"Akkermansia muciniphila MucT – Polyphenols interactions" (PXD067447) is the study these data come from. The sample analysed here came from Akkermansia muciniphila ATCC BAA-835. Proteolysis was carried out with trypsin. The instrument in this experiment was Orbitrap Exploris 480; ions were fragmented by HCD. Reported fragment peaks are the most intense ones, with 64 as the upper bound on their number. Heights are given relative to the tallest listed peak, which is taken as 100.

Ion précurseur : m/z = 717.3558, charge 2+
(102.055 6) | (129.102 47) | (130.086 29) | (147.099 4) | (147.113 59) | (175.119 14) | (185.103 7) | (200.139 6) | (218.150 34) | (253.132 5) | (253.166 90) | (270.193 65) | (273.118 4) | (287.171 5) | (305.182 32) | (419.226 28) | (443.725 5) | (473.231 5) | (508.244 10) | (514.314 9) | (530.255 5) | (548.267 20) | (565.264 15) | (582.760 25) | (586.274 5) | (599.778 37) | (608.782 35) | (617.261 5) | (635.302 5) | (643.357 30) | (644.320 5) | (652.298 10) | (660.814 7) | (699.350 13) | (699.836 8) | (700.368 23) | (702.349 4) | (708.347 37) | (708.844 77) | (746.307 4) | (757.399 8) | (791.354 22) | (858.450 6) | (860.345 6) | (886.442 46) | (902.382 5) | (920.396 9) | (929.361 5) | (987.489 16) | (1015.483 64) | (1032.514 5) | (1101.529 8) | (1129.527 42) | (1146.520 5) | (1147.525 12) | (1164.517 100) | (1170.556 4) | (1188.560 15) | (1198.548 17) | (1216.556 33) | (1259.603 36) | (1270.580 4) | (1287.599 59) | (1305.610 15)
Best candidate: IRPFEGGEENSAK
Probability: 99%
PTMs: none
Calculated mass: 1432.6947 Da
Precursor mass error: +1.7 ppm
Matched intensity: 89%
Bonds covered: 10 of 12
From protein: Transcriptional regulator MntR (Amuc_0246, B2UME0)
Observed mass: 1432.697 Da
Residues whose order the peaks leave open: P3-F4
Marked peaks: y1 (147.113); y2 (218.150); y3 (305.182); y4 (419.226); y5 (548.267); y8 (791.354); y9 (920.396); y11 (1164.517); y11(2+) (582.760); y12(2+) (660.814); b2 (270.193); b4 (514.314); b5 (643.357); b7 (757.399); b8 (886.442); b8(2+) (443.725); b9 (1015.483); b9(2+) (508.244); b10 (1129.527); b10(2+) (565.264); b11 (1216.556); b11(2+) (608.782); b12 (1287.599); y1-H2O (129.102); y1-NH3 (130.086); y2-H2O (200.139); y3-H2O (287.171); y5-H2O (530.255); y9-H2O (902.382); y12-NH3(2+) (652.298); b2-NH3 (253.166); b11-H2O (1198.548); b11-H2O(2+) (599.778); b12-NH3 (1270.580); b12-H2O(2+) (635.302); a8 (858.450); a9 (987.489); a10 (1101.529); a11 (1188.560); a12 (1259.603); prec-H2O(2+) (708.347); prec-NH3(2+) (708.844); internal-NSA (273.118); internal-PFEGGE (617.261); imm(E) (102.055)